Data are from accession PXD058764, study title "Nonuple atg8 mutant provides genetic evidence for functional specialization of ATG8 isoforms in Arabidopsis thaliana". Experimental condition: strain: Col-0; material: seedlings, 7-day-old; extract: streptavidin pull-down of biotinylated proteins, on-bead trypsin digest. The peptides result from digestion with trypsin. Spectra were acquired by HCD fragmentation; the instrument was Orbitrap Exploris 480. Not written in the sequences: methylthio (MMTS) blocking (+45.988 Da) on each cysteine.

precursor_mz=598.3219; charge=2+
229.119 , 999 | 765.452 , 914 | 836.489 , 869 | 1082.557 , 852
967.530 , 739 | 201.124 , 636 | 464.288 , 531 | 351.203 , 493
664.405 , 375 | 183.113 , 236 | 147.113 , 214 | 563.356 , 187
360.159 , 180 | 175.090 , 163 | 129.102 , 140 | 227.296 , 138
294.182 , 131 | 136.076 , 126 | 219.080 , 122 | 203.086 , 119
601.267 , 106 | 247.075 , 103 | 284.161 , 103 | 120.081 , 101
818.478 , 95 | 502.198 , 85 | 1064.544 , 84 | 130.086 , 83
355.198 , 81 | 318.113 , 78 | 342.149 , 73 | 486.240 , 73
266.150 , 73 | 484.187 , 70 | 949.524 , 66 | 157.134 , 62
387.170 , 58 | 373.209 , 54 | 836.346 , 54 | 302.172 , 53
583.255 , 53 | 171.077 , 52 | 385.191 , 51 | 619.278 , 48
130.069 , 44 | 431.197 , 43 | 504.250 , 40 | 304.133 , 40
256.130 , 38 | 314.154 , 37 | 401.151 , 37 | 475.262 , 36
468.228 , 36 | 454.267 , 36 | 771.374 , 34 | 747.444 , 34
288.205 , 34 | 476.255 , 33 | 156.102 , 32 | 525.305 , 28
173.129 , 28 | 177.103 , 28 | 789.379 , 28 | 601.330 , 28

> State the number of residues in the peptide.
Number of residues: 11.

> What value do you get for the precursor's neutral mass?
It is 1194.629 Da, since (m/z − 1.00728) × 2 gives that value.

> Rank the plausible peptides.
1) IDMATTVLGFK - very high, 99%

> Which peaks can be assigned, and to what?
[(147.113, "y1"), (294.182, "y2"), (351.203, "y3"), (464.288, "y4"), (563.356, "y5"), (664.405, "y6"), (765.452, "y7"), (836.489, "y8"), (967.530, "y9"), (1082.557, "y10"), (229.119, "b2"), (360.159, "b3"), (431.197, "b4"), (129.102, "y1-H2O"), (130.086, "y1-NH3"), (747.444, "y7-H2O"), (818.478, "y8-H2O"), (949.524, "y9-H2O"), (475.262, "y9-H2O++"), (1064.544, "y10-H2O"), (342.149, "b3-H2O"), (201.124, "a2"), (175.090, "int MA-CO"), (203.086, "int MA"), (219.080, "int DM-CO"), (247.075, "int DM"), (284.161, "int TTV-H2O"), (302.172, "int TTV"), (304.133, "int MAT"), (318.113, "int DMA"), (373.209, "int ATTV"), (120.081, "imm F")]

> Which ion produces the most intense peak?
mz=229.119; ion=b2; description=the first 2 residues (ID), charge 1+

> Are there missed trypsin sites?
No, none.

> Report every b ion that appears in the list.
b2, b3 and b4.